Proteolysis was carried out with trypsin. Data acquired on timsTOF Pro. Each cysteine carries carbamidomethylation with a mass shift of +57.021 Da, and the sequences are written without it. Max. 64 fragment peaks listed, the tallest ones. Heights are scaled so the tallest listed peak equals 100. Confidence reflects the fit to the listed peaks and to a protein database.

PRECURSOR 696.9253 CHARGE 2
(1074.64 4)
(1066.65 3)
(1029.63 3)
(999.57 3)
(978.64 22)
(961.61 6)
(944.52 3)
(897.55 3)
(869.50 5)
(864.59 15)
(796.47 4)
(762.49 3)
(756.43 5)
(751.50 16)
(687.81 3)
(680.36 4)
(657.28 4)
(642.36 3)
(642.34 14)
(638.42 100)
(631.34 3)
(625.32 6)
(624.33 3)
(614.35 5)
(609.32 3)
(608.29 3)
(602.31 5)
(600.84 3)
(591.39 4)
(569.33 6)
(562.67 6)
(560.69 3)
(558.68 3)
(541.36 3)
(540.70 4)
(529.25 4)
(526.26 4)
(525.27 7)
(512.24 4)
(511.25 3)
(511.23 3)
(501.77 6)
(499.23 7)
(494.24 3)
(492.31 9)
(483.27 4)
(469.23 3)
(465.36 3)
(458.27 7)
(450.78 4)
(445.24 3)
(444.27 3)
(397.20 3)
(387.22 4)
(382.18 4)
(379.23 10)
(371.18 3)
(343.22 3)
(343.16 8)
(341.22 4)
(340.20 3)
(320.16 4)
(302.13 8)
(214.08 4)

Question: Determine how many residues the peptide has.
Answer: It has 13 residues.

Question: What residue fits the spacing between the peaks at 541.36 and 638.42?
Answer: Measured gap 97.06 versus residue mass 97.05: a match to proline (P).

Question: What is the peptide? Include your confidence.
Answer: SVDLNLIPPALIK 99%

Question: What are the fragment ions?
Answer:
- b3, 302.13
- int. LNL, 341.22
- int. DLN, 343.16
- int. IPPA, 379.23
- b4-H2O, 397.20
- int. PPALI, 492.31
- b5-H2O, 511.25
- b5-NH3, 512.24
- b5, 529.25
- y5, 541.36
- a6, 614.35
- b6-H2O, 624.33
- b6-NH3, 625.32
- y6, 638.42
- b6, 642.34
- y7, 751.50
- y8, 864.59
- y9-NH3, 961.61
- y9, 978.64

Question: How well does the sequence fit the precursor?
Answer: Theory gives m/z 696.9267; the error is then -2.0 ppm.